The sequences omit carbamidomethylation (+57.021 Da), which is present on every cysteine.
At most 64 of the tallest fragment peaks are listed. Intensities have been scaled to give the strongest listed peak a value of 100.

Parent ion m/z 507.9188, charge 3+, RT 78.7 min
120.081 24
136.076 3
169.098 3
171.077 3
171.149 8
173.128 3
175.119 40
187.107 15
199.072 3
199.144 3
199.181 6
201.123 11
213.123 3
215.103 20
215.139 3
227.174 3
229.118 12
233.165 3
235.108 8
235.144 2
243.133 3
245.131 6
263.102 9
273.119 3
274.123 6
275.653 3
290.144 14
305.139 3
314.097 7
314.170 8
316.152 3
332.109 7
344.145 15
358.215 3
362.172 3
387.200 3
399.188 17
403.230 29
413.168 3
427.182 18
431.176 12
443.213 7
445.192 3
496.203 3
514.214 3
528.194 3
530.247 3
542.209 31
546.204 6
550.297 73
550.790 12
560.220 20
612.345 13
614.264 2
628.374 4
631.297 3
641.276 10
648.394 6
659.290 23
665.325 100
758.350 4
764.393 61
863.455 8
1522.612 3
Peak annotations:
ion	m/z
F immonium	120.081
VV-CO internal	171.149
y(1)	175.119
DV-CO internal	187.107
b(2)-H2O	199.072
VV internal	199.144
DI-CO internal	201.123
DV internal	215.103
DI internal	229.118
DF-CO internal	235.108
DF internal	263.102
y(2)-NH3	273.119
y(4)++	275.653
y(2)	290.144
b(3)-H2O	314.097
DVV internal	314.170
SDI internal	316.152
b(3)	332.109
DID internal	344.145
VDF internal	362.172
y(3)	403.230
b(4)-H2O	427.182
SDID internal	431.176
DIDV internal	443.213
b(4)	445.192
b(5)-H2O	542.209
y(4)	550.297
b(5)	560.220
a(6)	631.297
b(6)-H2O	641.276
b(6)	659.290
y(5)	665.325
b(7)	758.350
y(6)	764.393
y(7)	863.455
Candidate: ESDIDVVVDFIDR
Conf.: 99%
Molecular formula: C66H104N16O25
Theoretical neutral mass: 1520.7359 Da
Matched intensity: 82%
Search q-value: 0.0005
Protein: Serine hydroxymethyltransferase (PSYICH_LOCUS1901, A0A9P0CFD9)
Residues: 434-446
Observed mass: 1520.735 Da
Residues the ladder does not order: E1-D3

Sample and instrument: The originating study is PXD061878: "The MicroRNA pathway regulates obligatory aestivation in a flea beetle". The sample is from Psylliodes chrysocephalus. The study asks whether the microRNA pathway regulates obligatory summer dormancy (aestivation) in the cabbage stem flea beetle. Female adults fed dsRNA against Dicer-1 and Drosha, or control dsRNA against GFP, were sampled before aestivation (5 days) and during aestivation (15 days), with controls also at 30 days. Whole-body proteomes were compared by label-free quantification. Conditions of this sample: material: whole body, adult females (pool of 4). For digestion, trypsin was used. Mass spectrometer: Q Exactive. Fragmentation method: HCD.